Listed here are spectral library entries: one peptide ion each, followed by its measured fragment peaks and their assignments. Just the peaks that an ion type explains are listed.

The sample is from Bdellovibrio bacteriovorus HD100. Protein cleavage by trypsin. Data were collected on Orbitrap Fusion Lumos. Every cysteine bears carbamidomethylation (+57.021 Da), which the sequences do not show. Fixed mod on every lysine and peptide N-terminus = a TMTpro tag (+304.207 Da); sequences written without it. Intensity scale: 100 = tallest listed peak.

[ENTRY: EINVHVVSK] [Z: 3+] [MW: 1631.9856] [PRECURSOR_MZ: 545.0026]
               m/z Relative intensity                Ion
           110.071                 77              imm H
           209.140                  8     VH-CO internal
           237.134                  8        VH internal
           305.215                 11          whole tag
           434.259                 13                 b1
           437.276                 10               y5^2
           449.259                 43               b5^2
           451.320                 56                 y1
           498.793                  9               b6^2
           538.352                 57                 y2
           547.341                 14                 b2
           633.389                  6                 a3
           637.420                 57                 y3
           661.383                100                 b3
           732.458                 17                 a4
           736.492                 34                 y4
           760.451                 98                 b4
           897.513                  8                 b5
$$$$
Match confidence: 99%

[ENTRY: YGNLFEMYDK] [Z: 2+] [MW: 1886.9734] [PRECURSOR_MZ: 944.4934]
               m/z Relative intensity                Ion
           305.213                 42          whole tag
           440.282                 32                 a1
           451.319                100                 y1
           468.277                 59                 b1
           525.297                 19                 b2
           566.345                 42                 y2
           611.344                  9                 a3
           639.340                 68                 b3
           724.429                 25                 a4
           729.409                 47                 y3
           752.424                 66                 b4
           860.449                 50                 y4
           871.493                 16                 a5
           899.491                 46                 b5
           935.982                 12         prec-NH3^2
           971.477                  7             y5-H2O
           989.490                 36                 y5
          1000.539                  9                 a6
          1028.534                 85                 b6
          1131.579                  6                 a7
          1136.559                 37                 y6
          1159.574                 46                 b7
          1249.640                 14                 y7
          1294.641                  7                 a8
          1322.634                 21                 b8
          1363.678                  7                 y8
          1420.707                 25                 y9
          1437.664                 41                 b9
$$$$
Match confidence: 99%

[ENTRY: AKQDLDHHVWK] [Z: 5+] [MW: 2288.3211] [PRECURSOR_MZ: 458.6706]
               m/z Relative intensity                Ion
           110.071                 50              imm H
           209.139                  7     HV-CO internal
           237.134                  9        HV internal
           253.093                  7        DH internal
           275.124                  9        HH internal
           305.214                 67          whole tag
           310.689                 11           y2-NH3^2
           348.256                  7                 a1
           376.251                 27                 b1
           390.150                 11       DHH internal
           404.780                100               b2^2
           437.267                 16               y4^2
           451.319                 80                 y1
           468.809                 16               b3^2
           505.795                  8               y5^2
           517.810                 12           b4-NH3^2
           518.626                  8               b8^3
           526.322                 51               b4^2
           563.309                  7               y6^2
           637.398                 67                 y2
           640.378                 30               b6^2
           700.394                 14           b7-NH3^2
           708.906                 30               b7^2
           736.466                 27                 y3
           873.523                  8                 y4
$$$$
Match confidence: 99%